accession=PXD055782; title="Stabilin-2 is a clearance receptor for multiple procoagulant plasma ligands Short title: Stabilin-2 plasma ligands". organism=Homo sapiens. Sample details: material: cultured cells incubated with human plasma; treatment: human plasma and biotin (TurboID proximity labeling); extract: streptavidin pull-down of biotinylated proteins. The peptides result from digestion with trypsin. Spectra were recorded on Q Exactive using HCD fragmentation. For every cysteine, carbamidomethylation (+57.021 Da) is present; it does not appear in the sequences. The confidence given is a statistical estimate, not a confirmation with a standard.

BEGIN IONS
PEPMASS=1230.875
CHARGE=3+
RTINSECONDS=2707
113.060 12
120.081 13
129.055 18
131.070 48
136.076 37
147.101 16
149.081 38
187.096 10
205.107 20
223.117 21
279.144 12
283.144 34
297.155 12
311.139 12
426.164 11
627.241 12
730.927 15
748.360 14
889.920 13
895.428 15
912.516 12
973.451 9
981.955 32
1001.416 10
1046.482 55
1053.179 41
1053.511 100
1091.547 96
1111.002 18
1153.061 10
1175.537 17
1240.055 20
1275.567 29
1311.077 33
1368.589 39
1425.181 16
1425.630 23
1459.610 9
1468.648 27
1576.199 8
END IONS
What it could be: {"YFDNSQSLDAAEEEPSERGTEEDPVFSVENSGR": 0.99}
Calculated mass: 3689.5878 Da | Bonds covered: 16 of 32 | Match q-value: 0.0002 | Source protein: Isoform 2 of Tetratricopeptide repeat protein 17 (TTC17, Q96AE7-2) | Location: 767-799 | Taxon: Homo sapiens | Measured neutral mass: 3689.603 Da | Order taken from the database: Y1-F2, S7-L8, P15-E17, R18-D23, P24-V25, S27-R33
Labelled peaks: 120.08 -> imm F; 136.08 -> imm Y; 283.14 -> a2; 311.14 -> b2; 426.16 -> b3; 627.24 -> b5; 748.36 -> y7; 889.92 -> y16²⁺; 895.43 -> y8; 1046.48 -> y19²⁺; 1091.55 -> y10; 1111.00 -> y20²⁺; 1175.54 -> y21²⁺; 1240.06 -> y22²⁺; 1275.57 -> y23²⁺; 1311.08 -> y24²⁺; 1368.59 -> y25²⁺; 1468.65 -> y27²⁺; 1576.20 -> y29²⁺